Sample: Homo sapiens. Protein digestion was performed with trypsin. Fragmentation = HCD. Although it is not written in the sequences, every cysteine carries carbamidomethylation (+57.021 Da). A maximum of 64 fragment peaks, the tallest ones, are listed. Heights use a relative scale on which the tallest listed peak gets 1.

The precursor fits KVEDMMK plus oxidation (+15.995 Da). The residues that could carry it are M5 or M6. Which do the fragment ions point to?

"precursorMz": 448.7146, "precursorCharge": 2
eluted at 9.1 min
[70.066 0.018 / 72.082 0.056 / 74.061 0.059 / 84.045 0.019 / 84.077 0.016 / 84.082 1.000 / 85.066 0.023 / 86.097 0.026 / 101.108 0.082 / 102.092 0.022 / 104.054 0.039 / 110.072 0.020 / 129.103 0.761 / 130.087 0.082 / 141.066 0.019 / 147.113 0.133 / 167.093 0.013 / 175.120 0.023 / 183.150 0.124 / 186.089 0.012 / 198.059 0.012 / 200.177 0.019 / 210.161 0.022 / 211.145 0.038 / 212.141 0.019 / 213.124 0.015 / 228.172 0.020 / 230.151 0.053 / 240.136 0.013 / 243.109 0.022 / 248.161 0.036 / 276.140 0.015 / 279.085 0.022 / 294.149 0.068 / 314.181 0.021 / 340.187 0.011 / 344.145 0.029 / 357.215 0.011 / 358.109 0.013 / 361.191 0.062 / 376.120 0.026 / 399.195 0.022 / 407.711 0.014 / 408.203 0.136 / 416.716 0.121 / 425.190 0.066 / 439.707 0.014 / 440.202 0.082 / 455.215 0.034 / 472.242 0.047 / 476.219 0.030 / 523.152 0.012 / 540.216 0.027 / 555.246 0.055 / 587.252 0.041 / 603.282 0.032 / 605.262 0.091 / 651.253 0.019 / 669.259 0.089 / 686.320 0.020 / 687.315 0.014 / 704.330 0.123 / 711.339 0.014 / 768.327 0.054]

Ion evidence (y2 at 294.149 and b5 at 603.282) fits M6, not M5. Site: M6. Peptide: KVEDMM[Oxidation]K.

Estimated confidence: near certain
Fragment assignments: [(147.113, "y1"), (294.149, "y2"), (425.190, "y3"), (540.216, "y4"), (669.259, "y5"), (768.327, "y6"), (228.172, "b2"), (357.215, "b3"), (472.242, "b4"), (603.282, "b5"), (129.103, "y1-H2O"), (130.087, "y1-NH3"), (230.151, "y2-CH4SO"), (276.140, "y2-H2O"), (361.191, "y3-CH4SO"), (476.219, "y4-CH4SO"), (605.262, "y5-CH4SO"), (651.253, "y5-H2O"), (704.330, "y6-CH4SO"), (210.161, "b2-H2O"), (211.145, "b2-NH3"), (340.187, "b3-NH3"), (455.215, "b4-NH3"), (686.320, "b6-CH4SO"), (101.108, "a1"), (200.177, "a2"), (416.716, "precursor-CH4SO++"), (439.707, "precursor-H2O++"), (440.202, "precursor-NH3++"), (344.145, "internal VED"), (358.109, "internal EDM-H2O"), (376.120, "internal EDM"), (523.152, "internal EDMM[Oxidation]"), (72.082, "imm V"), (84.045, "imm E-H2O"), (84.082, "imm K-NH3"), (104.054, "imm M")]